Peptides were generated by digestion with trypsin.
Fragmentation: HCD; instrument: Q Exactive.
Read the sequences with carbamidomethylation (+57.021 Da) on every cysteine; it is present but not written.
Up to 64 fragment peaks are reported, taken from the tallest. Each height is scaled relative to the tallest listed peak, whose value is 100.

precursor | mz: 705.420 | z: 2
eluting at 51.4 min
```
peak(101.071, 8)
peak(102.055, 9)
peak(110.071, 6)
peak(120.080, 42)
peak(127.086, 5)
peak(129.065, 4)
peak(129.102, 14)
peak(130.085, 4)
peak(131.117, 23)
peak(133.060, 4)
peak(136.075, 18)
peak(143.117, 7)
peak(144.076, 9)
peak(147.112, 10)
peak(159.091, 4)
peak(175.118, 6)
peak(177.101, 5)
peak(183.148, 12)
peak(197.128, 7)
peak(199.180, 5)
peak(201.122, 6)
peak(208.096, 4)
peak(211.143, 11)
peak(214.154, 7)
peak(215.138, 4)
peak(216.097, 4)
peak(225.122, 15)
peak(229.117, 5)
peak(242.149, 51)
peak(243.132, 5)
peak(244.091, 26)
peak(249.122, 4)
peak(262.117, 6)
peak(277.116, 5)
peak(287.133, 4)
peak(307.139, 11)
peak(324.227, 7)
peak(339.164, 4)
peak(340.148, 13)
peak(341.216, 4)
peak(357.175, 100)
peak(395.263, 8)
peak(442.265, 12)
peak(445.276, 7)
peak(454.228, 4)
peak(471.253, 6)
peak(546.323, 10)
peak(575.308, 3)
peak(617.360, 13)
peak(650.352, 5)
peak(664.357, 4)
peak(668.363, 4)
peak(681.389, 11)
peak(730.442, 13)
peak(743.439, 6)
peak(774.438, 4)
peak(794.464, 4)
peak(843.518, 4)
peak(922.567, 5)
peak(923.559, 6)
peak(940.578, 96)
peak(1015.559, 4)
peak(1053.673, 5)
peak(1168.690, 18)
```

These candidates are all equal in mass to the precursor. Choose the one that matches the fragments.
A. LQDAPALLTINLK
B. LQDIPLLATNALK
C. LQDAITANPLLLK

The answer is B.

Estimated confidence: 0.99
Ion assignments:
101.071	imm. Q
129.102	y1-H2O
130.085	y1-NH3
147.112	y1
183.148	IP-CO internal
201.122	DI-CO internal
211.143	IP internal
214.154	a2
216.097	TN internal
225.122	b2-NH3
229.117	DI internal
242.149	b2
244.091	QD internal
287.133	ATN internal
324.227	IPL internal
339.164	b3-H2O
340.148	b3-NH3
357.175	b3
395.263	PLLA internal
445.276	y4
454.228	QDIP internal
546.323	y5
617.360	y6
730.442	y7
843.518	y8
922.567	y9-H2O
923.559	y9-NH3
940.578	y9
1168.690	y11